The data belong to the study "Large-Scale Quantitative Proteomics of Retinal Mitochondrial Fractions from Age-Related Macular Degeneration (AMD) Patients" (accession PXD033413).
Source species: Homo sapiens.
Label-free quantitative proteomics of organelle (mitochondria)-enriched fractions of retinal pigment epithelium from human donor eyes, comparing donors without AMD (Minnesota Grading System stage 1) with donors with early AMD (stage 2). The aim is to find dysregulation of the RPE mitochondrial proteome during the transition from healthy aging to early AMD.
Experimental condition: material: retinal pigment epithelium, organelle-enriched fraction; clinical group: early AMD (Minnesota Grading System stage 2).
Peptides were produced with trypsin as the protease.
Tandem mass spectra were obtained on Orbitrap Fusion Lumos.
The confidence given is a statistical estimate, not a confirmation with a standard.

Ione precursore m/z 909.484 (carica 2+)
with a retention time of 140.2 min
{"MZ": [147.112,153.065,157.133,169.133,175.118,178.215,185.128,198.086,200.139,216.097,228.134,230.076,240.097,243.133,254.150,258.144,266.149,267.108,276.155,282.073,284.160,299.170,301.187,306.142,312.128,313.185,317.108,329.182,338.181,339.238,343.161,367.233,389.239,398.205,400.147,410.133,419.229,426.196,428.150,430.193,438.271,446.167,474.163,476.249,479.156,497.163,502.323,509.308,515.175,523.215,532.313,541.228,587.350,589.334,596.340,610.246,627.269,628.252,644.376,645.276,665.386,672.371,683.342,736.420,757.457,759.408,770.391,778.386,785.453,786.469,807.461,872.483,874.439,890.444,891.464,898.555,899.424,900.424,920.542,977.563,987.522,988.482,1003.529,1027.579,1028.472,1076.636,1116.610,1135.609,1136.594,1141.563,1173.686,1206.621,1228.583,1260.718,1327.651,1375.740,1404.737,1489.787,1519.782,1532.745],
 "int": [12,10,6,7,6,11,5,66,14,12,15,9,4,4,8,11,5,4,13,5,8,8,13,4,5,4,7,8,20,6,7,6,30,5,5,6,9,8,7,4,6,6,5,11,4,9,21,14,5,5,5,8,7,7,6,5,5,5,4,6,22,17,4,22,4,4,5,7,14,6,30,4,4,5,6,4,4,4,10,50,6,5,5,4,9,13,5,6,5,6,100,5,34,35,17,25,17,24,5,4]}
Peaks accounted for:
* 147.112 = y1
* 157.133 = int. AL-CO
* 185.128 = int. AL
* 198.086 = b3-H2O
* 200.139 = int. LN-CO
* 216.097 = b3
* 228.134 = int. LN
* 230.076 = int. ND
* 243.133 = int. LE
* 254.150 = int. PVG
* 258.144 = y2-H2O
* 266.149 = int. SPV-H2O
* 276.155 = y2
* 284.160 = int. SPV
* 299.170 = int. ALN
* 301.187 = a4
* 306.142 = int. AAY
* 313.185 = int. GLAA
* 317.108 = int. NDS
* 329.182 = b4
* 343.161 = int. LND
* 367.233 = int. PVGL
* 389.239 = y3
* 419.229 = int. LAAY
* 426.196 = b5-NH3
* 430.193 = int. LNDS
* 438.271 = int. PVGLA
* 502.323 = y4
* 509.308 = int. PVGLAA
* 541.228 = b6-NH3
* 587.350 = y11(2+)
* 627.269 = b7-H2O
* 628.252 = b7-NH3
* 645.276 = b7
* 665.386 = y5
* 736.420 = y6
* 807.461 = y7
* 920.542 = y8
* 977.563 = y9
* 1076.636 = y10
* 1173.686 = y11
* 1260.718 = y12
* 1375.740 = y13
* 1489.787 = y14
Likeliest peptide: GSALNDSPVGLAAYILEK (99%)
Mods: none
Matched intensity: 64%
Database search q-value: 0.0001
Protein match: Epoxide hydrolase 1 (EPHX1, P07099)
Location: 311-328
Taxon: Homo sapiens
Observed mass: 1816.953 Da
Cleavage: one end was not made by the enzyme
Order not shown by the fragments: G1-A3